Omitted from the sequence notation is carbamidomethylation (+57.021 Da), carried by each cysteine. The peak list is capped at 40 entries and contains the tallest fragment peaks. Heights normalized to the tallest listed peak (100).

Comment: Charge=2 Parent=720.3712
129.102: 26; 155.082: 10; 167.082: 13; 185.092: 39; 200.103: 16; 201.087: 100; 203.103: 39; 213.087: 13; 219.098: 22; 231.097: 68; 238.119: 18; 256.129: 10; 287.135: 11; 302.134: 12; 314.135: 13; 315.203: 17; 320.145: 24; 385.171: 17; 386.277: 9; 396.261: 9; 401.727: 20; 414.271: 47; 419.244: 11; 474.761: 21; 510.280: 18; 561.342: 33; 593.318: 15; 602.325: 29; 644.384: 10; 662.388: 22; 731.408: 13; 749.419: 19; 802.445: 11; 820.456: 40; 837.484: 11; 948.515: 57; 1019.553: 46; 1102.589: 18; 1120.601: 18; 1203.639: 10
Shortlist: {"KSVVFTSAQATTEA": "99%"}
Modifications: none
Molecular formula: C62H102N16O23
Calculated monoisotopic mass: 1438.7304 Da
Error: -1.8 ppm
Intensity explained: 84%
Bond coverage: 10 of 13
Precursor neutral mass: 1438.728 Da
Peak assignments: 185.092 [internal TT-H2O] | 200.103 [internal AQ] | 201.087 [y2-H2O] | 203.103 [internal TT] | 213.087 [internal TE-H2O] | 219.098 [y2] | 231.097 [internal TE] | 287.135 [internal SAQ] | 302.134 [y3-H2O] | 315.203 [b3] | 320.145 [y3] | 386.277 [a4] | 396.261 [b4-H2O] | 401.727 [b8-H2O(2+)] | 414.271 [b4] | 474.761 [b9(2+)] | 510.280 [b10(2+)] | 561.342 [b5] | 602.325 [b12-H2O(2+)] | 662.388 [b6] | 731.408 [b7-H2O] | 749.419 [b7] | 802.445 [b8-H2O] | 820.456 [b8] | 948.515 [b9] | 1019.553 [b10] | 1102.589 [b11-H2O] | 1120.601 [b11] | 1203.639 [b12-H2O]

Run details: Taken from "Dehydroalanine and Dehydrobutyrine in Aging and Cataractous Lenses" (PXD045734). Sample organism: Homo sapiens. Sample conditions: material: lens fiber cells; extract: urea-insoluble fraction. Proteolysis: trypsin. Recorded with HCD fragmentation (instrument: Q Exactive).